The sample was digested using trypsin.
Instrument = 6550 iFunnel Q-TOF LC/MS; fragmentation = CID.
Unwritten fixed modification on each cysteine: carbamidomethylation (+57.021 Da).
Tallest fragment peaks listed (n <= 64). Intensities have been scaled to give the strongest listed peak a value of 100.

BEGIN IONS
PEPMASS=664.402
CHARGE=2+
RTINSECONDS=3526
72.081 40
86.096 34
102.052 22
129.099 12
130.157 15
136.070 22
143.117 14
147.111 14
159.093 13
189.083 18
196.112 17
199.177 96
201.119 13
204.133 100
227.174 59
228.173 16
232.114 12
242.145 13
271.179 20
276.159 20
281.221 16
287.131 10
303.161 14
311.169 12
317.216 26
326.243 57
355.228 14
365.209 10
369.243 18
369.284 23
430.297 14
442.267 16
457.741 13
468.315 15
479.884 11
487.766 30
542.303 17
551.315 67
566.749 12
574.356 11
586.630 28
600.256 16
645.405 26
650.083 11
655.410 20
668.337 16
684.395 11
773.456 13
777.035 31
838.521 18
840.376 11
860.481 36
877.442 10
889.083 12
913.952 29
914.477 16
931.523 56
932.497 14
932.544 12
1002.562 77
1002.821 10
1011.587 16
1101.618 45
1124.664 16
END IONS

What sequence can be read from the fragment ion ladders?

Precursor neutral mass is 1326.789 Da (m/z 664.402, charge state 2+).

y fragments, read from the C-terminus, starting with one water and one proton (19.018):
y1 147.111: +128.093 = K
y2 204.133: +57.022 = G
y3 317.216: +113.083 = L/I
y4 430.297: +113.081 = L/I
y6 574.356: +144.059 = a gap that could be G + S
y7 645.405: +71.049 = A
y8 773.456: +128.051 = Q
y9 860.481: +87.025 = S
y10 931.523: +71.042 = A
y11 1002.562: +71.039 = A
y12 1101.618: +99.056 = V
Last y ion to whole peptide (MH+): 226.18 = tentatively L/I + L/I

b-ion series, N-terminus onward, starting at 1.007 (a proton):
b2 227.174: +226.167 = tentatively L/I + L/I
b3 326.243: +99.069 = V
b5 468.315: +142.072 = tentatively A + A
b(n) 1011.587: +543.272 = an unassigned stretch
b(n) 1124.664: +113.077 = L/I
Subtracting water and the last b ion from MH+: 185.12 = a gap that could be G + K

What the steps support is <226.167>VAASQA<144.059>LLGK; they leave the rest open. Read L as L or I.

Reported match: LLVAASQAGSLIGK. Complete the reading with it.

LL weighs 226.168, for the gap of 226.167.
GS weighs 144.053, for the gap of 144.059.
Calculated mass 1326.787 Da; observed 1326.789 Da.

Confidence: almost certain
Annotated peaks:
147.111: y1
204.133: y2
317.216: y3
430.297: y4
574.356: y6
645.405: y7
773.456: y8
860.481: y9
931.523: y10
1002.562: y11
1101.618: y12
551.315: y12(2+)
227.174: b2
326.243: b3
468.315: b5
1011.587: b11
1124.664: b12
914.477: y10-17
542.303: y12-18(2+)
199.177: a2
72.081: imm(V)
86.096: imm(L/I)